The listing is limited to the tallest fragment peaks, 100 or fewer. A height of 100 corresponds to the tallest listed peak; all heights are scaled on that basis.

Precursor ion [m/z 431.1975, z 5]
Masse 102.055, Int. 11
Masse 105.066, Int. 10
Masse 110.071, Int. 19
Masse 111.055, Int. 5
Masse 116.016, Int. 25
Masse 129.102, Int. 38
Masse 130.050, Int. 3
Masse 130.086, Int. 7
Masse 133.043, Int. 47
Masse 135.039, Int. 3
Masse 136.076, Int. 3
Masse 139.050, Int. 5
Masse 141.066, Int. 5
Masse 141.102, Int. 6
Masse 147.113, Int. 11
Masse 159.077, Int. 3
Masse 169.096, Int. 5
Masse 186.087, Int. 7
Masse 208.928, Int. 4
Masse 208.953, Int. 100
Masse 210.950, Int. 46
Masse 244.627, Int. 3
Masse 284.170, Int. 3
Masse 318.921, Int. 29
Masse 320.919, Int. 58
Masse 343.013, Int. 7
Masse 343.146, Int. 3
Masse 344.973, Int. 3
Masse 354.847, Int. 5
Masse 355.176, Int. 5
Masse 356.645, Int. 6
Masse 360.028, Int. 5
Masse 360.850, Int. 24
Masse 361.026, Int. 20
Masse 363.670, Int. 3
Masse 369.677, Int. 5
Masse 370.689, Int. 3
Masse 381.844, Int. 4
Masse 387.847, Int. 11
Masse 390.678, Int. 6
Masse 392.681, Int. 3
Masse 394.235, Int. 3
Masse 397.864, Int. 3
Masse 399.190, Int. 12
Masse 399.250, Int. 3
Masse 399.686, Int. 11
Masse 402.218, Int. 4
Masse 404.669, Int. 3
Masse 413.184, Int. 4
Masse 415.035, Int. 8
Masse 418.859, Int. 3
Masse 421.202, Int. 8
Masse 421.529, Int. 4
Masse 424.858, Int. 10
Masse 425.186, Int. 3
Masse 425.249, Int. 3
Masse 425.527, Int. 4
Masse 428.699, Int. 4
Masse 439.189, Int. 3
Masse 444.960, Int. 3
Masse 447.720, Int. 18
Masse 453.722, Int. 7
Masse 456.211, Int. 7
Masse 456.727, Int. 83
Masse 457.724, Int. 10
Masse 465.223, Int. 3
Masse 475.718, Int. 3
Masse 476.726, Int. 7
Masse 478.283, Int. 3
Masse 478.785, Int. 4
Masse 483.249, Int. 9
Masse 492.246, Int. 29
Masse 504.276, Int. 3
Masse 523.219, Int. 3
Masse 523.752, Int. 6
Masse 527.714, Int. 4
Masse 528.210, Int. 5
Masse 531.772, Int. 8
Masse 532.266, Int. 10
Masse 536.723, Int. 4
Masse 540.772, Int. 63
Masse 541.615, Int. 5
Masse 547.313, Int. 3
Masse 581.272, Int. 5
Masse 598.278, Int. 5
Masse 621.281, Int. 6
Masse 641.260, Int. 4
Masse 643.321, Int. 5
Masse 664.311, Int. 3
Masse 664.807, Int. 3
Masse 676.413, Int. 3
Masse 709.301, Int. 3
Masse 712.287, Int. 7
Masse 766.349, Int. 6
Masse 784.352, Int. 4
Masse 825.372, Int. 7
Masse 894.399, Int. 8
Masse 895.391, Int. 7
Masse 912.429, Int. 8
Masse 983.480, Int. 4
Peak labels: 147.113 is y(1) +K, 284.170 is y(2) +H, 598.278 is y(5) +PGC[Carbamidomethyl], 421.202 is y(7)^2 +SR, 912.429 is y(8) +A, 456.727 is y(8)^2, 983.480 is y(9) +A, 492.246 is y(9)^2, 540.772 is y(10)^2 +P, 360.850 is y(10)^3, 664.311 is y(12)^2 +SC[Carbamidomethyl], 186.087 is b(2) +AN, 712.287 is b(6), 356.645 is b(6)^2, 825.372 is b(7) +L, 413.184 is b(7)^2, 536.723 is b(9)^2 +SC[Carbamidomethyl], 129.102 is y(1)-H2O, 130.086 is y(1)-NH3, 447.720 is y(8)-H2O^2, 483.249 is y(9)-H2O^2, 531.772 is y(10)-H2O^2, 532.266 is y(10)-NH3^2, 404.669 is b(7)-NH3^2, 894.399 is b(8)-H2O, 527.714 is b(9)-H2O^2, 528.210 is b(9)-NH3^2, 110.071 is immonium H, 133.043 is immonium C(cam), 664.807 is y(12)^2 M+1
Peptide candidates:
1. ANTHQC[Carbamidomethyl]LSC[Carbamidomethyl]PAASRPGC[Carbamidomethyl]HK [very high, 99%]
Modified residues: carbamidomethylation on C6, carbamidomethylation on C9 and carbamidomethylation on C17; Calculated monoisotopic mass: 2150.9520 Da; Bond coverage: 10 of 18; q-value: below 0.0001; Neutral mass: 2150.951 Da; Order not shown by the fragments: A1-N2, T3-C6, S8-C9, S13-R14, P15-C17

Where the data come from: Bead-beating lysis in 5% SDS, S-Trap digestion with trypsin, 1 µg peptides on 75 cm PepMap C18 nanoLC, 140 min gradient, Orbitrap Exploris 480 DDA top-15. Experimental condition: material: tempeh; extract: SDS lysate, S-Trap tryptic peptides. Protease: trypsin. These are HCD spectra acquired on Orbitrap Exploris 480.